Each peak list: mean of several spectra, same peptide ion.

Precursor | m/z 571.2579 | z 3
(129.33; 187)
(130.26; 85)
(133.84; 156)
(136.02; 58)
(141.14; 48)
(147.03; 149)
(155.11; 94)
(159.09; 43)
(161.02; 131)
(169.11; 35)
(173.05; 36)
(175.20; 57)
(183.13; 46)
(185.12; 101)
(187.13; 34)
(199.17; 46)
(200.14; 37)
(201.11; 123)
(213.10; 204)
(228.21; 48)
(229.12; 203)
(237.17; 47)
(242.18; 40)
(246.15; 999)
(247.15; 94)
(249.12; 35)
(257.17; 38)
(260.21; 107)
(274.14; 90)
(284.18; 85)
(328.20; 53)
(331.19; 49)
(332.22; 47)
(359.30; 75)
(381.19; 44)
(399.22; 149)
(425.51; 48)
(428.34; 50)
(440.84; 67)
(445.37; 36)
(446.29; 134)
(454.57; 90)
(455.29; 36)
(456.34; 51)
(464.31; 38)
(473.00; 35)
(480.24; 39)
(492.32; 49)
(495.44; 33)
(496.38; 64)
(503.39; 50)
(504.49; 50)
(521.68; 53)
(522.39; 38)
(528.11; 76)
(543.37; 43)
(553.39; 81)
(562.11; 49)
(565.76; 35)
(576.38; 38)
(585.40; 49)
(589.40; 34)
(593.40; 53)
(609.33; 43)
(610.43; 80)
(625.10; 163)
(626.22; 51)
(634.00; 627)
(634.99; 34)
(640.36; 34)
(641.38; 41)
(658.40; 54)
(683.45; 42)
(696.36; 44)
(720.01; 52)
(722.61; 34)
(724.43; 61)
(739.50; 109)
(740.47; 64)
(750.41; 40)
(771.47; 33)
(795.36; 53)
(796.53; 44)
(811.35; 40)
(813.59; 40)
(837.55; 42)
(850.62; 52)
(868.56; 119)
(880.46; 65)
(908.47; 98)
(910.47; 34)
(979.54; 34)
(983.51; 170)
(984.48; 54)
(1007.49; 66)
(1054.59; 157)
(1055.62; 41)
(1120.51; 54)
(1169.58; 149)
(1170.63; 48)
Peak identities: 147.03 is y1 +K, 260.21 is y2 +L, 359.30 is y3 +V, 496.38 is y4 +H, 610.43 is y5 +N, 739.50 is y6 +E, 868.56 is y7 +E, 983.51 is y8 +D, 492.32 is y8²⁺, 1054.59 is y9 +A, 1169.58 is y10 +D, 585.40 is y10²⁺, 634.00 is y11²⁺ +P, 720.01 is y13²⁺ +GD, 274.14 is b2 +C[Carbamidomethyl]I, 331.19 is b3 +G, 446.29 is b4 +D, 658.40 is b6 +PD, 242.18 is y2-H2O, 593.40 is y5-NH3, 246.15 is a2, 740.47 is y6 13C, 984.48 is y8 13C, 1055.62 is y9 13C, 1170.63 is y10 13C
Rank 1: C[Carbamidomethyl]IGDPDADEENHVLK (prob. 0.99)
Mods: carbamidomethylation on C1
Monoisotopic mass: 1710.7519 Da
Explained intensity: 43%
Residues whose order the peaks leave open: C1-I2

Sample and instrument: The sample originates from Zea mays. The experiment used HCD for fragmentation. Expect fragment mass errors of up to 0.5 m/z.